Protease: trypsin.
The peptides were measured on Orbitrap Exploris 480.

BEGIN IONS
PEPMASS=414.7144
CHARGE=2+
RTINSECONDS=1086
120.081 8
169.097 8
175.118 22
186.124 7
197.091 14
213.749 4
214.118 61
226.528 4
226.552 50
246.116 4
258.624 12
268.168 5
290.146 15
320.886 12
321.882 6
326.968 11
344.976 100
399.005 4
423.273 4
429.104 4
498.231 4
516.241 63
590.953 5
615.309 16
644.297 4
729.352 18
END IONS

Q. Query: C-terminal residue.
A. R (arginine).

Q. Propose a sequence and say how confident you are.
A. VNVPEDR
Match confidence: 99%

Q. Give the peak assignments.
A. 175.118 -> y1, 186.124 -> a2, 197.091 -> b2-NH3, 214.118 -> b2, 258.624 -> y4^2, 290.146 -> y2, 498.231 -> y4-H2O, 516.241 -> y4, 615.309 -> y5, 729.352 -> y6

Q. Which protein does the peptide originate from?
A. Flavin-dependent thymidylate synthase (thyX, A0A7V4KEN9, Fervidobacterium pennivorans), residues 125 to 131 (shared; other genes: 1).

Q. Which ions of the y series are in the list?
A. y1, y2, y4, y5 and y6.

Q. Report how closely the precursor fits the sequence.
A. Calculation gives m/z 414.7141, hence an error of +0.6 ppm.